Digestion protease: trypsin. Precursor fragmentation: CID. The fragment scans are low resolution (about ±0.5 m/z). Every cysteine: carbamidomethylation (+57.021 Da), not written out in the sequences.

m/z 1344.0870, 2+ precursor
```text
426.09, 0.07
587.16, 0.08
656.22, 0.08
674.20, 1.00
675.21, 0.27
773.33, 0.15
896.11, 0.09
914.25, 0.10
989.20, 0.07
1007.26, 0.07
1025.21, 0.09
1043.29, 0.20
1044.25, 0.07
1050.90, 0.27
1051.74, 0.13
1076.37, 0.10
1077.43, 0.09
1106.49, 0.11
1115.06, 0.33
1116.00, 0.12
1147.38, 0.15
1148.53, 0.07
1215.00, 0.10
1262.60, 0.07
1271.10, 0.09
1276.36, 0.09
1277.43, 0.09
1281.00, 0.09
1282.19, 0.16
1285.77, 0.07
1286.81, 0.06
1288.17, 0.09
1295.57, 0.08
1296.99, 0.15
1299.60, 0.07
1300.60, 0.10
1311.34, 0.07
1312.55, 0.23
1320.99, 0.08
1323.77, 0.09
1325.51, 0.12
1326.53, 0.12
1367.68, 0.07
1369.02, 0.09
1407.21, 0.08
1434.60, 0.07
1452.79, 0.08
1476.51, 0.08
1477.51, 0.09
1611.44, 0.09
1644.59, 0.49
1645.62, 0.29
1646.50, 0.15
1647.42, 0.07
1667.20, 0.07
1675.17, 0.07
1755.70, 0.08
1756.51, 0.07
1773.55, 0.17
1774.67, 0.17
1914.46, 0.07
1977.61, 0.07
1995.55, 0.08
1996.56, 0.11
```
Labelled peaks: {"674.20": "y6", "773.33": "y7", "1076.37": "y10", "1147.38": "y11", "1276.36": "y12", "1476.51": "y14", "1644.59": "y16", "1773.55": "y17", "1050.90": "y20(2+)", "1115.06": "y21(2+)", "1215.00": "y23(2+)", "587.16": "b5", "914.25": "b8", "1043.29": "b9", "1611.44": "b15", "1755.70": "y17-H2O", "896.11": "b8-H2O", "1025.21": "b9-H2O", "1995.55": "b19-H2O", "656.22": "y6-H2O or a6", "675.21": "y6+i", "1044.25": "b9+i", "1077.43": "y10+i", "1148.53": "y11+i", "1277.43": "y12+i", "1477.51": "y14+i", "1645.62": "y16+i", "1756.51": "y17-H2O+i", "1774.67": "y17+i"}
Rank 1: EEAEQPTEEPAAEEASSEVPAEKTE - 0.99
Modifications: none; Share of listed intensity explained: 60%; Peptide ends: one end was not made by the enzyme